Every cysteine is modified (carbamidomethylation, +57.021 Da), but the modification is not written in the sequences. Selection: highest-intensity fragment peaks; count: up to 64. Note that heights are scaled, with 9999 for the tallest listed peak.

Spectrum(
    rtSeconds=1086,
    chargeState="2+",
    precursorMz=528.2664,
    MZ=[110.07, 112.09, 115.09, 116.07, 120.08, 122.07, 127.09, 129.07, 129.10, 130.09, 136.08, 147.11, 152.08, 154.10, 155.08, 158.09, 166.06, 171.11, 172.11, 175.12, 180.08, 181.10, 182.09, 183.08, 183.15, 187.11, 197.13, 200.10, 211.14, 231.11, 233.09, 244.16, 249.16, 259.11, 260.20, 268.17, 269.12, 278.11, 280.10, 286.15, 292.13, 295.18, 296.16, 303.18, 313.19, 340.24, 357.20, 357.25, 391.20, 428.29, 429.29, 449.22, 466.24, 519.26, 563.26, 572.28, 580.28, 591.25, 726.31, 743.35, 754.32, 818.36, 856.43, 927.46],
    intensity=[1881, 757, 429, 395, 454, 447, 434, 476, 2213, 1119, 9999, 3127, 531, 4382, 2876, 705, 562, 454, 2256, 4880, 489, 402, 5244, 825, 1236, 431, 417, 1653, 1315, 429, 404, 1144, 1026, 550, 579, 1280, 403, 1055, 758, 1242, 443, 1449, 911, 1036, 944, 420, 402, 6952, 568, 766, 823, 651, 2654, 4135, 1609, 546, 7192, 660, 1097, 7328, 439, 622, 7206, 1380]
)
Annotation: 175.12 (y1 +R) | 303.18 (y2 +Q) | 466.24 (y3 +Y) | 580.28 (y4 +N) | 743.35 (y5 +Y) | 856.43 (y6 +L) | 927.46 (y7 +A) | 200.10 (b2 +QA) | 313.19 (b3 +L) | 158.09 (y1-NH3) | 286.15 (y2-NH3) | 449.22 (y3-NH3) | 563.26 (y4-NH3) | 726.31 (y5-NH3) | 182.09 (b2-H2O) | 183.08 (b2-NH3) | 295.18 (b3-H2O) | 296.16 (b3-NH3) | 572.28 (b5-H2O) | 172.11 (a2) | 519.26 (precursor-H2O^2) | 278.11 (internal YN) | 292.13 (internal YQ) | 391.20 (internal LYN) | 112.09 (imm R-NH3) | 136.08 (imm Y)
Matches:
  QALYNYQR - confident, 99%
Modified residues: none | Formula: C47H70N14O14 | Precursor error: -1.3 ppm | Intensity explained: 62% | Cleavages seen: 7 of 7 | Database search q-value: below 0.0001 | Order not fixed by the main ion series: none

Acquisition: The protease here was trypsin. The measurements used Q Exactive as the mass spectrometer and HCD for fragmentation.